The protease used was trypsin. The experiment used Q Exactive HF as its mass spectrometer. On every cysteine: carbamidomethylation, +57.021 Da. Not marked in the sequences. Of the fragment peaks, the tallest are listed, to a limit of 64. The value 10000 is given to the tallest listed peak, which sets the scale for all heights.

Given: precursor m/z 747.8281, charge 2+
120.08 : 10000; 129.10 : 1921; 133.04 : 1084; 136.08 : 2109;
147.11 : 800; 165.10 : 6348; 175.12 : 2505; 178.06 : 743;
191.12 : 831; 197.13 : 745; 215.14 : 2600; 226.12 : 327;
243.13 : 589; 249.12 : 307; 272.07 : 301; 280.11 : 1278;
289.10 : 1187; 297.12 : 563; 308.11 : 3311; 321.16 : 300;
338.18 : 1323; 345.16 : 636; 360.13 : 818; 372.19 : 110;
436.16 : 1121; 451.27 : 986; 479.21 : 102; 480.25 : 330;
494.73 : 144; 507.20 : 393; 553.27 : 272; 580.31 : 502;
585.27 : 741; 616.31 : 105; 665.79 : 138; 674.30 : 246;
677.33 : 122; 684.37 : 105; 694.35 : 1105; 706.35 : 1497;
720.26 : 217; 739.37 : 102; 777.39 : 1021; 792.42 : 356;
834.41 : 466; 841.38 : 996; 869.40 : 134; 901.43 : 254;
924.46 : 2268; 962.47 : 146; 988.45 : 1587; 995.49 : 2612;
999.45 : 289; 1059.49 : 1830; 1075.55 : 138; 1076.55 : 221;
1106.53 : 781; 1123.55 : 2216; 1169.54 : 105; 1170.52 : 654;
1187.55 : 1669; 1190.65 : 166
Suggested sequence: FCQAFM[+15.9949]NELYR (prob. 99%)
Mods: oxidation on M6
Molecular formula: C66H95N17O19S2
Calculated mass: 1493.6432 Da
Mass error: -1.0 ppm
Share of listed intensity explained: 71%
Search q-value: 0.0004
Order not shown by the fragments: none
Assigned peaks: {"y1": 175.12, "y2": 338.18, "y3": 451.27, "y4": 580.31, "y5": 694.35, "y6": 841.38, "y7": 988.45, "y7^2": 494.73, "y8": 1059.49, "y9": 1187.55, "y10^2": 674.30, "b2": 308.11, "b3": 436.16, "b4": 507.20, "y2-17": 321.16, "y5-17": 677.33, "y6-64": 777.39, "y7-64": 924.46, "y8-64": 995.49, "y9-64": 1123.55, "y9-18": 1169.54, "y9-17": 1170.52, "y9-18^2": 585.27, "y10-17^2": 665.79, "a2": 280.11, "a4": 479.21, "internal EL-28": 215.14, "internal EL": 243.13, "internal CQ": 289.10, "internal CQA": 360.13, "immonium F": 120.08, "immonium C(cam)": 133.04, "immonium Y": 136.08}